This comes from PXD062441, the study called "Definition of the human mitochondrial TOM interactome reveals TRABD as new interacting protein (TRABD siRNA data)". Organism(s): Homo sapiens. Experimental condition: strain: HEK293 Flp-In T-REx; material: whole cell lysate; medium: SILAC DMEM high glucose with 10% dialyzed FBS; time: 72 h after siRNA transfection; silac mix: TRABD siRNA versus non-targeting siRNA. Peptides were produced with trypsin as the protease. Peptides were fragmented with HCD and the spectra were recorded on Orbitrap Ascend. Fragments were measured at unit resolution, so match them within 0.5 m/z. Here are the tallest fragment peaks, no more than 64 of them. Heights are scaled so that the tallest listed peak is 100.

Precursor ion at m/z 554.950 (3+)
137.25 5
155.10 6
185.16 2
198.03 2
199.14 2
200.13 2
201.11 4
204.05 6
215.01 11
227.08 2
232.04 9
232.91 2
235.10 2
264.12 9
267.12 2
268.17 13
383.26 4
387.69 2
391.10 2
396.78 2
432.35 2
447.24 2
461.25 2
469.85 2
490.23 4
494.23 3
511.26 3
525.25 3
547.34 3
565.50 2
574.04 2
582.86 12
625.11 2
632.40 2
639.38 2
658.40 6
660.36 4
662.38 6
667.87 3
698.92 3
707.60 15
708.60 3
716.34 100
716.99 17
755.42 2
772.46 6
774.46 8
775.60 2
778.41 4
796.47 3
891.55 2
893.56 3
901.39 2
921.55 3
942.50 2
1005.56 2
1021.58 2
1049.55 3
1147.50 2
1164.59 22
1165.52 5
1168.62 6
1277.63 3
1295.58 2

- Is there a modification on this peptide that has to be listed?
  Yes. Modification entry: carbamidomethylation on C2, a heavy SILAC label on R4 and a heavy SILAC label on K14.

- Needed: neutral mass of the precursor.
  The m/z less the proton mass (1.00728), all multiplied by 3, is 1661.828 Da.

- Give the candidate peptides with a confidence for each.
  - AC[Carbamidomethyl]PR[Label:13C(6)15N(4)]PEGLNFQDLK[Label:13C(6)15N(2)] (prob. 99%)

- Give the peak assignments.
  155.10 y1, 204.05 a2, 215.01 b2-NH3, 232.04 b2, 268.17 y2, 383.26 y3, 511.26 y4, 658.40 y5, 667.87 y11(2+), 707.60 y12-H2O(2+), 716.34 y12(2+), 772.46 y6, 778.41 b7, 796.47 y13(2+), 942.50 y8, 1005.56 b9, 1168.62 y10

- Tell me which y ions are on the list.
  y1, y2, y3, y4, y5, y6, y8, y10, y11, y12 and y13.